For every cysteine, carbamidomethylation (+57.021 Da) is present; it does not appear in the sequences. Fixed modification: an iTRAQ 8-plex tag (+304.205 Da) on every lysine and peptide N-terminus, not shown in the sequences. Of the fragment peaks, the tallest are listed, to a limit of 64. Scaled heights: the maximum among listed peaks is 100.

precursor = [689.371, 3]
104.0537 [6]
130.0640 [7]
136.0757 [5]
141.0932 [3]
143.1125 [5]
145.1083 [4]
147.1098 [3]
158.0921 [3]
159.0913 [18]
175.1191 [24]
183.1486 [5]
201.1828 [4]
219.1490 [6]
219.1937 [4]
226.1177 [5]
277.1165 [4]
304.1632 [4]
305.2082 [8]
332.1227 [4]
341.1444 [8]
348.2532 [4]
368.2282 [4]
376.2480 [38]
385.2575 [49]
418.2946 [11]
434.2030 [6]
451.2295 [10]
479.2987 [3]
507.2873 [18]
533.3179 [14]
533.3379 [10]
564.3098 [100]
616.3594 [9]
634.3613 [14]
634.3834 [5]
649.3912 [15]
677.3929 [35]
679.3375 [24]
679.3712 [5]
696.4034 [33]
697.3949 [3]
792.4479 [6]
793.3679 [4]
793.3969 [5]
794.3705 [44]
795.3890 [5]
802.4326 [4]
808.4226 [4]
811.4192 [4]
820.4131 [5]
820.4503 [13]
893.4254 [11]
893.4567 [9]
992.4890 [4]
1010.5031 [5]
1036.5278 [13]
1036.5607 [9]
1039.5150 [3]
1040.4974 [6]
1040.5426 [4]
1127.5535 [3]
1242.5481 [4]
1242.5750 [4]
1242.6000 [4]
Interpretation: LDTWPLPQDPVDPLR
Probability: 99%
Calculated monoisotopic mass: 2065.1151 Da
Cleavages seen: 9 of 14
Organism: Felis catus
Observed mass: 2065.091 Da
Order not shown by the fragments: P5-L6, P7-Q8, P10-D12, P13-L14
Fragment ions:
175.1191,y1+ +R
385.2575,y3+ +PL
696.4034,y6+ +PVD
811.4192,y7+ +D
1036.5278,y9+ +PQ
418.2946,b1+ +L
533.3179,b2+ +D
634.3613,b3+ +T
820.4503,b4+ +W
158.0921,y1-NH3+
368.2282,y3-NH3+
679.3712,y6-NH3+
616.3594,b3-H2O+
802.4326,b4-H2O+
792.4479,a4+
341.1444,internal PQD
159.0913,immonium W

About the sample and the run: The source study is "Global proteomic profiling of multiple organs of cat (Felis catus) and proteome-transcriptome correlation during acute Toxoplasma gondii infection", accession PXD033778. Taxon: Felis catus. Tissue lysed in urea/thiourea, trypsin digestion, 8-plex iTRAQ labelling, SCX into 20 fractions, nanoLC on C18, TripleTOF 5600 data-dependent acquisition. Recorded for this sample: time: 7 days post-infection. Cleaved with trypsin. Acquired on TripleTOF 5600.